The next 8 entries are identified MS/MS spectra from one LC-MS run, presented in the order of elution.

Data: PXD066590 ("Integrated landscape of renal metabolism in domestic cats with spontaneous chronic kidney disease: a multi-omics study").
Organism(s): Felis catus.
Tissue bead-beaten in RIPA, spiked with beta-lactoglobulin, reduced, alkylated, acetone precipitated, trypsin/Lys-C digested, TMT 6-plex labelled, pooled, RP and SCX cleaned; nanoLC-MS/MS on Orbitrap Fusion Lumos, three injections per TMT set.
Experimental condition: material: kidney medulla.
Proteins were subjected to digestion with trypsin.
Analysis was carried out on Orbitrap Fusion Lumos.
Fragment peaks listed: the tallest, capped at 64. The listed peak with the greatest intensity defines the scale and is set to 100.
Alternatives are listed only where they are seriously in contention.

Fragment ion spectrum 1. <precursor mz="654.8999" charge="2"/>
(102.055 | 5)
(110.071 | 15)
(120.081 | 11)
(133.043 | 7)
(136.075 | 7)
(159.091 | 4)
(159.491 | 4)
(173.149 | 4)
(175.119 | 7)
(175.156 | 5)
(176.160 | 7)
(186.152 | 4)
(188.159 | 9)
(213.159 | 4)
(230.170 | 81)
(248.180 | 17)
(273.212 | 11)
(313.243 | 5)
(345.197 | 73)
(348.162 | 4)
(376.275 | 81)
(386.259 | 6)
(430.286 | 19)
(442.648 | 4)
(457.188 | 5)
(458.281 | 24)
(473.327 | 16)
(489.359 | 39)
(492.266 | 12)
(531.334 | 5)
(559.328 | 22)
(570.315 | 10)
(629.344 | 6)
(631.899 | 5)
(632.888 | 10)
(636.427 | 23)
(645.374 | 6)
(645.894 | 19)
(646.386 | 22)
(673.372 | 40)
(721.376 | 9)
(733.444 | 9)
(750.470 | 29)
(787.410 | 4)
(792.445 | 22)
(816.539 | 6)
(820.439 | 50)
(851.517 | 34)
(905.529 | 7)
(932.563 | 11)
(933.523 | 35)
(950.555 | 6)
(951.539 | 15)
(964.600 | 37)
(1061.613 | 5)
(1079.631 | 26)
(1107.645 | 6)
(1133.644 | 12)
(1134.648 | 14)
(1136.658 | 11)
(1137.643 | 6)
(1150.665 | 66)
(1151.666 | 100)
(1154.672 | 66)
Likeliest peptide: (tmt)-DLTNFLK(tmt)
Estimated probability: 0.99
Fragment assignments: 120.081 (Imm-F) | 230.170 (cleaved tag) | 345.197 (b1) | 376.275 (y1) | 430.286 (a2) | 458.281 (b2) | 489.359 (y2) | 531.334 (a3) | 559.328 (b3) | 636.427 (y3) | 645.374 (a4) | 645.894 (prec-H2O++) | 646.386 (prec-NH3++) | 673.372 (b4) | 733.444 (y4-NH3) | 750.470 (y4) | 792.445 (a5) | 820.439 (b5) | 851.517 (y5) | 905.529 (a6) | 933.523 (b6) | 964.600 (y6)

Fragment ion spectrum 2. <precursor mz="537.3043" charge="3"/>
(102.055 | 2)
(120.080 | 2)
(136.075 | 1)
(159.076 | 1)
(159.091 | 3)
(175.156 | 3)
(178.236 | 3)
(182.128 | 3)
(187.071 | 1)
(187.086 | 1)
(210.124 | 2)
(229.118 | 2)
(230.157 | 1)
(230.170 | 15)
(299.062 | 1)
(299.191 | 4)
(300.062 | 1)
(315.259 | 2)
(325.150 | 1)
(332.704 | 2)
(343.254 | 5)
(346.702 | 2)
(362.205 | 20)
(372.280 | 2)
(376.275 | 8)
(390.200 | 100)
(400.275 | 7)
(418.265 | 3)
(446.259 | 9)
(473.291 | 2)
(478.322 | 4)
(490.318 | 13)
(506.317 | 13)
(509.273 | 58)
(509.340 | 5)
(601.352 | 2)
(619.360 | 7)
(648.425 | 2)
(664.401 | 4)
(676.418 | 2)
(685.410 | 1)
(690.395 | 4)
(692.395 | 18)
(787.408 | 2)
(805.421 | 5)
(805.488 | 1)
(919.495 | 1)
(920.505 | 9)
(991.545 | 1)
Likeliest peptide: (tmt)-LYWIDAENK(tmt)
Estimated probability: 0.99
Fragment assignments: 102.055 (Imm-E) | 136.075 (Imm-Y) | 159.091 (Imm-W) | 230.170 (cleaved tag) | 315.259 (a1) | 343.254 (b1) | 376.275 (y1) | 473.291 (y2-NH3) | 478.322 (a2) | 490.318 (y2) | 506.317 (b2) | 601.352 (y3-H2O) | 619.360 (y3) | 664.401 (a3) | 690.395 (y4) | 692.395 (b3) | 787.408 (y5-H2O) | 805.421 (y5) | 920.505 (b5) | 991.545 (b6)

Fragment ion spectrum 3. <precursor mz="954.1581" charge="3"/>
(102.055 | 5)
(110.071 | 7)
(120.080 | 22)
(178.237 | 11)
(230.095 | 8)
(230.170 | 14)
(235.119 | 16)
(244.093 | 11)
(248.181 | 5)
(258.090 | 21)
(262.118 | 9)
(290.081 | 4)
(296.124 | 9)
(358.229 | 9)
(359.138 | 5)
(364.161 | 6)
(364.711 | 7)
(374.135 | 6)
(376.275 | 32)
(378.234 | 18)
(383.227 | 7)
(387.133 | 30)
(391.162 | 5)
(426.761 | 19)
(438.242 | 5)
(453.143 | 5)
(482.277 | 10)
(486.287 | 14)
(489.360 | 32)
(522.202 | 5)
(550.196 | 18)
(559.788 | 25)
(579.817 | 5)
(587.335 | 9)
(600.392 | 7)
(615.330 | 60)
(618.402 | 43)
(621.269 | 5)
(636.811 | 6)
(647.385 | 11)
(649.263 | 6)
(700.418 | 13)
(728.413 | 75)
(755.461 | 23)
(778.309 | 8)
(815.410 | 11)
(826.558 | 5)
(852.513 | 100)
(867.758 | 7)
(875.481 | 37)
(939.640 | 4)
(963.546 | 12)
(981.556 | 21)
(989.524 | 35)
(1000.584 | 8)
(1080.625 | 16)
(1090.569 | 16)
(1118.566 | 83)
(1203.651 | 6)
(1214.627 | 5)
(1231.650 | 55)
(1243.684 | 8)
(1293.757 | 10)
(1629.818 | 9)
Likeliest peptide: (tmt)-GAQEIFNELPC(cam)EYVEPHELK(tmt)
Estimated probability: 0.99
Fragment assignments: 102.055 (Imm-E) | 110.071 (Imm-H) | 120.080 (Imm-F) | 230.095 (int(PC(cam)-CO)) | 230.170 (cleaved tag) | 235.119 (int(PH)) | 244.093 (int(NE)) | 258.090 (int(PC(cam))) | 262.118 (int(FN)) | 290.081 (int(C(cam)E)) | 358.229 (b2) | 364.161 (int(EPH)) | 376.275 (y1) | 378.234 (y4++) | 387.133 (int(PC(cam)E)) | 391.162 (int(FNE)) | 426.761 (y5++) | 453.143 (int(C(cam)EY)) | 482.277 (y6-H2O++) | 486.287 (b3) | 489.360 (y2) | 550.196 (int(PC(cam)EY)) | 587.335 (a4) | 600.392 (y3-H2O) | 615.330 (b4) | 618.402 (y3) | 649.263 (int(PC(cam)EYV)) | 700.418 (a5) | 728.413 (b5) | 755.461 (y4) | 778.309 (int(PC(cam)EYVE)) | 815.410 (y11++) | 852.513 (y5) | 875.481 (b6) | 963.546 (y6-H2O) | 981.556 (y6) | 989.524 (b7) | 1080.625 (y7) | 1090.569 (a8) | 1118.566 (b8) | 1203.651 (a9) | 1214.627 (b9-NH3) | 1231.650 (b9) | 1243.684 (y8) | 1629.818 (y11)

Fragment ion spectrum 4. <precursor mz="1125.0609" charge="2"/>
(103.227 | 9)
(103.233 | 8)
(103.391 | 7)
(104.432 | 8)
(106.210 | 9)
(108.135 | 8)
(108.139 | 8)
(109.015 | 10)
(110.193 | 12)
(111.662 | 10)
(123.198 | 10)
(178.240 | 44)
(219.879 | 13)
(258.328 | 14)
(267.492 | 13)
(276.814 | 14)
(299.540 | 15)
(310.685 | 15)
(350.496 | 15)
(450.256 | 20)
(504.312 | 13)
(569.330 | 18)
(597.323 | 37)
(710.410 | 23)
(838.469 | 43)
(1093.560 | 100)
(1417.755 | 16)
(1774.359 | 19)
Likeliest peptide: (tmt)-GYFIQPTVFSNVTDEM(ox)R
Estimated probability: 0.90
Fragment assignments: 450.256 (b2) | 569.330 (a3) | 597.323 (b3) | 710.410 (b4) | 838.469 (b5)

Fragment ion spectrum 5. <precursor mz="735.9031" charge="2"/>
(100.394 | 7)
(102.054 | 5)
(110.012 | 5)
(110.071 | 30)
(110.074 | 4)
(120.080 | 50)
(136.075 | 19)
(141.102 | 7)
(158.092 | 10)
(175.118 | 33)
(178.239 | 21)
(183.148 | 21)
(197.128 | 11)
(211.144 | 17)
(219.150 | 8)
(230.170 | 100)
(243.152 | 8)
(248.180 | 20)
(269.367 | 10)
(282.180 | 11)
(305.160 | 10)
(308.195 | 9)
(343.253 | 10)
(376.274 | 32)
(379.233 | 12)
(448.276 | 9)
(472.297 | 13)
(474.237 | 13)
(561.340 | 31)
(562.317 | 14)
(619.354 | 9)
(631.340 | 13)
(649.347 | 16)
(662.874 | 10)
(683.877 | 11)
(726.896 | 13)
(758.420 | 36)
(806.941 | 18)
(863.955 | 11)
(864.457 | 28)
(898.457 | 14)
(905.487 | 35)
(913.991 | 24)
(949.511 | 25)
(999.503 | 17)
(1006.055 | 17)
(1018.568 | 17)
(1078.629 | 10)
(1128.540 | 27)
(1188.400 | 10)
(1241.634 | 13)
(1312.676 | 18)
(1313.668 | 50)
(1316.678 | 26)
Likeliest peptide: (tmt)-LETGQFLMFR
Estimated probability: 0.99
Fragment assignments: 102.054 (Imm-E) | 120.080 (Imm-F) | 158.092 (y1-NH3) | 175.118 (y1) | 230.170 (cleaved tag) | 305.160 (y2-NH3) | 343.253 (b1) | 472.297 (b2) | 726.896 (prec-H2O++) | 758.420 (b5) | 898.457 (y7) | 905.487 (b6) | 999.503 (y8) | 1018.568 (b7) | 1128.540 (y9)

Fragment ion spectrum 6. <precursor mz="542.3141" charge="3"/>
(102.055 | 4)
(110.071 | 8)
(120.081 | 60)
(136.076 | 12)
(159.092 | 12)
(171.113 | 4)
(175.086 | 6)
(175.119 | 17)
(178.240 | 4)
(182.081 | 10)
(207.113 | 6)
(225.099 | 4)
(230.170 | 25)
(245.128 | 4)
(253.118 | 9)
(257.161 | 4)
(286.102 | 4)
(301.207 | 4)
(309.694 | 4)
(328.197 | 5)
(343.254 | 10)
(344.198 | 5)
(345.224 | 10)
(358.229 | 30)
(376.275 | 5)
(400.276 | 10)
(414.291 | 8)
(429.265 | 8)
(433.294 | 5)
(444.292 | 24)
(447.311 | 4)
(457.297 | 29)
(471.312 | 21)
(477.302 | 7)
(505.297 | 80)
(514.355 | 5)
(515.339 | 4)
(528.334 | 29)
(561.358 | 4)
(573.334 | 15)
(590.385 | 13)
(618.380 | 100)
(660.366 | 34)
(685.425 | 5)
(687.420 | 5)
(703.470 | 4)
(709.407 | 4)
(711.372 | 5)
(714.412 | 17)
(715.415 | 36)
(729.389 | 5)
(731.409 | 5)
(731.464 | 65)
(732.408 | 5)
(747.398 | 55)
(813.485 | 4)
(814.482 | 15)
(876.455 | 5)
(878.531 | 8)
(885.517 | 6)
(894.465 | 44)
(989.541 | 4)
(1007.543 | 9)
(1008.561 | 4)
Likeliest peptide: (tmt)-QFLIFSSEVAVR
Estimated probability: 0.99
Fragment assignments: 102.055 (Imm-E) | 120.081 (Imm-F) | 171.113 (int(VA)) | 175.119 (y1) | 230.170 (cleaved tag) | 257.161 (y2-NH3) | 328.197 (y3-NH3) | 345.224 (y3) | 358.229 (b1) | 444.292 (y4) | 477.302 (a2) | 505.297 (b2) | 573.334 (y5) | 590.385 (a3) | 618.380 (b3) | 660.366 (y6) | 703.470 (a4) | 729.389 (y7-H2O) | 731.464 (b4) | 747.398 (y7) | 876.455 (y8-H2O) | 878.531 (b5) | 894.465 (y8) | 989.541 (y9-H2O) | 1007.543 (y9)

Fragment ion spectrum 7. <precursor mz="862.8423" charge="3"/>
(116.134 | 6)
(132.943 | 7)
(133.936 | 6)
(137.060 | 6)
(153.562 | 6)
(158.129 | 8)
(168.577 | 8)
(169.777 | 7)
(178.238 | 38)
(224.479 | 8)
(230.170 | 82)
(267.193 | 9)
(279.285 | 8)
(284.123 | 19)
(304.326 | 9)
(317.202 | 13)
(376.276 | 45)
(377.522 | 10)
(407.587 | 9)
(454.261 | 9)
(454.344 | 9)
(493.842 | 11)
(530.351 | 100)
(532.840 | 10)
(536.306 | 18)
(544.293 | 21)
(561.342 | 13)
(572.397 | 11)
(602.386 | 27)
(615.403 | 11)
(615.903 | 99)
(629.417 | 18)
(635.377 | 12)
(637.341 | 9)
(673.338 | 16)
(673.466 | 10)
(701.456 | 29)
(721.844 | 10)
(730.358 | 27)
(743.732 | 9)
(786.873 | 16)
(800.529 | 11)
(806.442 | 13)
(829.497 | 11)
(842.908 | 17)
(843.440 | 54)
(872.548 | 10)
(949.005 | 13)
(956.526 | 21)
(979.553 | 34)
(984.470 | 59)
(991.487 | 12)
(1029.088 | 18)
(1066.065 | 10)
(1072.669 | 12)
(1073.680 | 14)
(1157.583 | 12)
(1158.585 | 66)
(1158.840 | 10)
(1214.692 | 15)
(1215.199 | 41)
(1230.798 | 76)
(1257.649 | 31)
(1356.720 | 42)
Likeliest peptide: (tmt)-AQDEGLLSDVVPFK(tmt)VPGK(tmt)
Estimated probability: 0.99
Fragment assignments: 230.170 (cleaved tag) | 376.276 (y1) | 493.842 (y5++) | 530.351 (y3) | 544.293 (b3) | 602.386 (int(PFK(tmt))) | 615.903 (y7++) | 629.417 (y4) | 673.338 (b4) | 701.456 (int(VPFK(tmt))) | 730.358 (b5) | 843.440 (b6) | 872.548 (y12++) | 956.526 (b7) | 979.553 (b14++) | 1029.088 (b15++) | 1158.585 (b9) | 1230.798 (y7) | 1257.649 (b10) | 1356.720 (b11)

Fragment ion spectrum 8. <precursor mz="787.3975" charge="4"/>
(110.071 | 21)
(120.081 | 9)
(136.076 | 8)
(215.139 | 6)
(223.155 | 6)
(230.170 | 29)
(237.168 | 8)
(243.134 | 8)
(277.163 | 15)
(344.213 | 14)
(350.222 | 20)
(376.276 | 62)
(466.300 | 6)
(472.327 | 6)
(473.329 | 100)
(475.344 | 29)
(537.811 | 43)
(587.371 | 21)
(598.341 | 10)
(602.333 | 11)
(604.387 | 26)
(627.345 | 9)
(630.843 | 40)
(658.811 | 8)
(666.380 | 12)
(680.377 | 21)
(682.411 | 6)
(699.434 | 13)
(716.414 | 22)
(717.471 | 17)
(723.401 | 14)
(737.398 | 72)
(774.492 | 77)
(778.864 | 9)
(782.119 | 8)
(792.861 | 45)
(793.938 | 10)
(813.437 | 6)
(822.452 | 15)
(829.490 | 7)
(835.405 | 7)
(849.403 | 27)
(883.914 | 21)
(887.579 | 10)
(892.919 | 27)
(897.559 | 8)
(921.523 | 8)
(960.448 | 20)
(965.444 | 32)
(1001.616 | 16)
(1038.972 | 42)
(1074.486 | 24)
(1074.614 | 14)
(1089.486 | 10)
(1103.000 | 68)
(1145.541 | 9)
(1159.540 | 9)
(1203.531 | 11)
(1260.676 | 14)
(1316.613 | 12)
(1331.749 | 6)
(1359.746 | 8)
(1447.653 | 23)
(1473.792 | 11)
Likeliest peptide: (tmt)-NPWSMDENLMHISYEAGILENPK(tmt)
Estimated probability: 0.99
Fragment assignments: 110.071 (Imm-H) | 136.076 (Imm-Y) | 215.139 (int(LE-CO)) | 230.170 (cleaved tag) | 237.168 (y2++) | 243.134 (int(LE)) | 344.213 (b1) | 376.276 (y1) | 473.329 (y2) | 587.371 (y3) | 627.345 (b3) | 716.414 (y4) | 792.861 (b11++) | 829.490 (y5) | 849.403 (b12++) | 883.914 (b13-H2O++) | 892.919 (b13++) | 960.448 (b6) | 965.444 (b14-H2O++) | 1038.972 (b15++) | 1074.486 (b16++) | 1089.486 (b7) | 1103.000 (b17++) | 1159.540 (b18++) | 1203.531 (b8) | 1316.613 (b9) | 1447.653 (b10)